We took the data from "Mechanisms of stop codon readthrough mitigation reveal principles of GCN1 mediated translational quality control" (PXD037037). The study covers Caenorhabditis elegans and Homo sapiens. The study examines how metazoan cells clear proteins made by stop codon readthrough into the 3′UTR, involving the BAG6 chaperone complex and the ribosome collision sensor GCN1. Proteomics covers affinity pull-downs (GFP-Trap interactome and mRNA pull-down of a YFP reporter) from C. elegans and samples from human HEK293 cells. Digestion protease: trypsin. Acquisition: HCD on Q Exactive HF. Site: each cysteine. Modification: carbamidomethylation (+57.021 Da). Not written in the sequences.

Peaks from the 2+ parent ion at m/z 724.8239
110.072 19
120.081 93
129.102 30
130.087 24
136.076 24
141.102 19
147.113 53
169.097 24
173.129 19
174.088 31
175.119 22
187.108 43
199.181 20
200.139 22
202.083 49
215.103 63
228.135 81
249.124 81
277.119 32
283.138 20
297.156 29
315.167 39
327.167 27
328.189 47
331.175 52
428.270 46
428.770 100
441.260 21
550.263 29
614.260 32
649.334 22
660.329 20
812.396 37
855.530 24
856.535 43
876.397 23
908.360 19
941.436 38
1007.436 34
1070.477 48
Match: NSLEEYVYEM[Oxidation]R 99%
Modifications: oxidation on M10; Molecular formula: C62H93N15O23S; Theoretical neutral mass: 1447.6289 Da; Error: +3.0 ppm; Share of listed intensity explained: 28%; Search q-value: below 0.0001; Neutral mass: 1447.633 Da; Residues the ladder does not order: N1-S2, Y6-V7, Y8-M10
Peak labels:
202.083	b2
1070.477	y8-CH4SO
315.167	b3
941.436	y7-CH4SO
812.396	y6-CH4SO
614.260	y4
174.088	a2
297.156	b3-H2O
550.263	y4-CH4SO
136.076	immonium Y
876.397	y6
649.334	y5-CH4SO
175.119	y1